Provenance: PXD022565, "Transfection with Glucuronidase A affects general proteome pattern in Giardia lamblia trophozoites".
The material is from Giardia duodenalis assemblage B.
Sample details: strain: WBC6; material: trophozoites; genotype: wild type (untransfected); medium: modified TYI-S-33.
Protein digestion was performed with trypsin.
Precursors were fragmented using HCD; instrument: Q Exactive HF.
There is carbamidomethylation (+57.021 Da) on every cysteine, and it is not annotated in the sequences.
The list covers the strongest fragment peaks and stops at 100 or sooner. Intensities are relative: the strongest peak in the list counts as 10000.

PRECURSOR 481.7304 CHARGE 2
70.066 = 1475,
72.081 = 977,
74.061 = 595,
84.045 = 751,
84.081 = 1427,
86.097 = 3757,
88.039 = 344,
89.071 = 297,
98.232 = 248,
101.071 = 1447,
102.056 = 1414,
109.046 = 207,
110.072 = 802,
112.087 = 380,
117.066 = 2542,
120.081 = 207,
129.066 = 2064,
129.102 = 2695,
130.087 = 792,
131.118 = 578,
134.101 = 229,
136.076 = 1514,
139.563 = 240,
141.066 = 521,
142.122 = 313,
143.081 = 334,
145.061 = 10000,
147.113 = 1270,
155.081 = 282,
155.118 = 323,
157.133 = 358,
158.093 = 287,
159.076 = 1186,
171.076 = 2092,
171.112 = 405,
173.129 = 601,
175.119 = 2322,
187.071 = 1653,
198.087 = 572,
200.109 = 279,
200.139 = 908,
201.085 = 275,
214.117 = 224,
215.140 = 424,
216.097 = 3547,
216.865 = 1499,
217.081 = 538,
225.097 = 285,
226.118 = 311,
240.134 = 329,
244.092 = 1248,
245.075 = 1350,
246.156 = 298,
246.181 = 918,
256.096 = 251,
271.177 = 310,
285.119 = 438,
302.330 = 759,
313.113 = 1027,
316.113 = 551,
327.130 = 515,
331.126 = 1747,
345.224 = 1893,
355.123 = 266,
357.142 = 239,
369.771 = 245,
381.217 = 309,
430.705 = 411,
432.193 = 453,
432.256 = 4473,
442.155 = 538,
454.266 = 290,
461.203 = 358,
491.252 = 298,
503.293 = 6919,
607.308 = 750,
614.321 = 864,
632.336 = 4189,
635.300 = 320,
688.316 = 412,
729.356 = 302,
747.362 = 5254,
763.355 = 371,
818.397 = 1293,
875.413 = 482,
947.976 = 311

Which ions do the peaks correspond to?
imm(E-H2O) = 84.045; imm(L/I) = 86.097; imm(D) = 88.039; GA-CO internal = 101.071; imm(E) = 102.056; imm(R-NH3) = 112.087; a2 = 117.066; GA internal = 129.066; AS-H2O internal = 141.066; b2 = 145.061; y1-NH3 = 158.093; AS internal = 159.076; GL internal = 171.112; y1 = 175.119; AD internal = 187.071; b3-H2O = 198.087; EA internal = 201.085; b3 = 216.097; DE-CO internal = 217.081; GAD internal = 244.092; DE internal = 245.075; y2-NH3 = 271.177; b4-H2O = 313.113; ADE internal = 316.113; b4 = 331.126; y3 = 345.224; y4 = 432.256; b5-H2O = 442.155; y5 = 503.293; y6-H2O = 614.321; y6 = 632.336; y7-H2O = 729.356; y7 = 747.362; y8 = 818.397; y9 = 875.413

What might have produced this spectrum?
SGADEASGLR
ID confidence: high, 99%

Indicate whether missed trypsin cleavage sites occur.
No missed cleavages.

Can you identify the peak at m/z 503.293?
m/z 503.293, ion y5, the last 5 residues (ASGLR), charge 1+.

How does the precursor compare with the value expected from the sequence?
-0.2 ppm, based on a calculated m/z of 481.7305.